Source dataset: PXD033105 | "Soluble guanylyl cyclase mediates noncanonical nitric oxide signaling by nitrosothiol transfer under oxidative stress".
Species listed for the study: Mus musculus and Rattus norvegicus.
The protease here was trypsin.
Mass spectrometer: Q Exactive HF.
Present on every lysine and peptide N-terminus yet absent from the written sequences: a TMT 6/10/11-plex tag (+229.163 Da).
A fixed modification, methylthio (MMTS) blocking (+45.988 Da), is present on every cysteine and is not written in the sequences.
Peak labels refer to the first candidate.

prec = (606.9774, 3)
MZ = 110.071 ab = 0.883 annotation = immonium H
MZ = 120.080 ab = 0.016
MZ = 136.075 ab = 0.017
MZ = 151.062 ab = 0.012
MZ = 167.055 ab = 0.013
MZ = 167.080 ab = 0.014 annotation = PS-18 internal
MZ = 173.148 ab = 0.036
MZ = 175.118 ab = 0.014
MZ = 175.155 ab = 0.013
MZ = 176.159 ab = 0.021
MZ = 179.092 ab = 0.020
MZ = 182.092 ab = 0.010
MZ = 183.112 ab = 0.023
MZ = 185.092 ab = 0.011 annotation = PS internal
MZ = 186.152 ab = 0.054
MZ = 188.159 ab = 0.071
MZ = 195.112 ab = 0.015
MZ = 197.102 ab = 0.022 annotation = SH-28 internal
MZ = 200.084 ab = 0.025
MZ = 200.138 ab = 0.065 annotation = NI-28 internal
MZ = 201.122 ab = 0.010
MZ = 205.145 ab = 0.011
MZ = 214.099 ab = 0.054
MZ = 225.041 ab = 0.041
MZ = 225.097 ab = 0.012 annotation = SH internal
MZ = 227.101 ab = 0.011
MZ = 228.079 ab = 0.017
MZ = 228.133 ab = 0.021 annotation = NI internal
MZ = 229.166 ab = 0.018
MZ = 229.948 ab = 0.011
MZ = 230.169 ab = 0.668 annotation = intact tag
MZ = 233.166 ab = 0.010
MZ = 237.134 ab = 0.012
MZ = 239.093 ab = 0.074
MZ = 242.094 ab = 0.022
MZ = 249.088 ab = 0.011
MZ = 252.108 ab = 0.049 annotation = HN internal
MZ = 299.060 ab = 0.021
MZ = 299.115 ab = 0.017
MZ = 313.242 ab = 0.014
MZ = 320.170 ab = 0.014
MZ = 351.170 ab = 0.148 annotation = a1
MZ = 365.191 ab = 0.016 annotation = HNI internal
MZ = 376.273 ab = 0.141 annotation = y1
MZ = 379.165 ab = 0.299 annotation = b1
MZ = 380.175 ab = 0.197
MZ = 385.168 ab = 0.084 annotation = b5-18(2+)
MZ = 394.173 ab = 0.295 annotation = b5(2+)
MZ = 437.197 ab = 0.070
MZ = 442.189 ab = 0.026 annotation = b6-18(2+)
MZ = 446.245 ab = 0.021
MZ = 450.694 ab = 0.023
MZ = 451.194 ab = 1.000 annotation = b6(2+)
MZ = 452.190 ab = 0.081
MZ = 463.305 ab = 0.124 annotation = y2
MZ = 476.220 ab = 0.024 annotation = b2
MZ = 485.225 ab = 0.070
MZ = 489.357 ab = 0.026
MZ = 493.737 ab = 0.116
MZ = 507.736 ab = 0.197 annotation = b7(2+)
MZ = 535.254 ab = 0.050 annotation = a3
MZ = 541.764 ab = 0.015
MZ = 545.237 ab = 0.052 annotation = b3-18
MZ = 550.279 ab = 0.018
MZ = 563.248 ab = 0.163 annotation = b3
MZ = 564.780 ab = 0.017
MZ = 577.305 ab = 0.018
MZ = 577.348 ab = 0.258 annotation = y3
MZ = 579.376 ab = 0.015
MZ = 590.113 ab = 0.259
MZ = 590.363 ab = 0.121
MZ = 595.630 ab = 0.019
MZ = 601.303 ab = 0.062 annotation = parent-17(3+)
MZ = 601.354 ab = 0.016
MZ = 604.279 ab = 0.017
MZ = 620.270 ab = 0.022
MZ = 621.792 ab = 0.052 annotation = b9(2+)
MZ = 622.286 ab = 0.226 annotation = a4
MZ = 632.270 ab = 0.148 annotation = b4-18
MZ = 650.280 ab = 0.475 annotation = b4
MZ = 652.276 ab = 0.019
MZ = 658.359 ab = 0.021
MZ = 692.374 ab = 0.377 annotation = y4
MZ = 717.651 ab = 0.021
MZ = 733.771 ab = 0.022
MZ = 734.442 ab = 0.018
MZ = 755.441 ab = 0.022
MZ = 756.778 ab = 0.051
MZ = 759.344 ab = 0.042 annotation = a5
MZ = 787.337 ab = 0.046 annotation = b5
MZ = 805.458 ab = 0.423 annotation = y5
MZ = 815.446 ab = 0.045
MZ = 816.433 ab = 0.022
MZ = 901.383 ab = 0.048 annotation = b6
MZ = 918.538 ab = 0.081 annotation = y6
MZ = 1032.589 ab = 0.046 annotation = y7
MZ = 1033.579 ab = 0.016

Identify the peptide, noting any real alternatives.
CPSSHNILDNSK (high, 99%)

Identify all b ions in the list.
b1, b2, b3, b4, b5, b6, b7 and b9.

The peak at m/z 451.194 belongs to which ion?
The annotation at m/z 451.194 is b6(2+), which stands for the first 6 residues (CPSSHN), charge 2+.

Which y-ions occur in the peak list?
y1, y2, y3, y4, y5, y6 and y7.